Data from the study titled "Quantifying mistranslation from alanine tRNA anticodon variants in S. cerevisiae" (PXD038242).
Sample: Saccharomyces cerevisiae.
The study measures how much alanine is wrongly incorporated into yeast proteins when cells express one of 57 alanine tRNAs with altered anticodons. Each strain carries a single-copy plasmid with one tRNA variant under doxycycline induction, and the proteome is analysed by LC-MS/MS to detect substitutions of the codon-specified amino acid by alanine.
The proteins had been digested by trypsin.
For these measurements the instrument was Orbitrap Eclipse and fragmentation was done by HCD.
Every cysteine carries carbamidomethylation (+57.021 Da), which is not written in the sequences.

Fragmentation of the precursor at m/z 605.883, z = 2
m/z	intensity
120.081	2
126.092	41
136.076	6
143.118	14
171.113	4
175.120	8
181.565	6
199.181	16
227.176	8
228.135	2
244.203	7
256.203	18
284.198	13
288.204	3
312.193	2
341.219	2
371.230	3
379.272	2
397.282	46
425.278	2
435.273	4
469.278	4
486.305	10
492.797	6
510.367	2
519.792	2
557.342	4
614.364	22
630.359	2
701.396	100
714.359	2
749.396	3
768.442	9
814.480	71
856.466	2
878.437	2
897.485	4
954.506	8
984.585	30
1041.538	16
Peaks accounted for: imm K(ac)-NH3 = 126.092, imm K(ac) = 143.118, y1 = 175.120, a2 = 199.181, b2 = 227.176, internal LK(+42.01)-CO = 256.203, internal LK(+42.01) = 284.198, y2 = 288.204, internal PTL = 312.193, internal K(+42.01)IS = 371.230, b3-H2O = 379.272, b3 = 397.282, y4-NH3 = 469.278, y4 = 486.305, y9++ = 492.797, b4 = 510.367, y5 = 557.342, y6 = 614.364, y7 = 701.396, y8 = 814.480, y9 = 984.585
Matches:
- LLK(+42.01)ISGAPTLR (99%)
Chemical formula: C55H99N15O15
Intensity explained: 83%
Backbone bonds with an ion: 8 of 10
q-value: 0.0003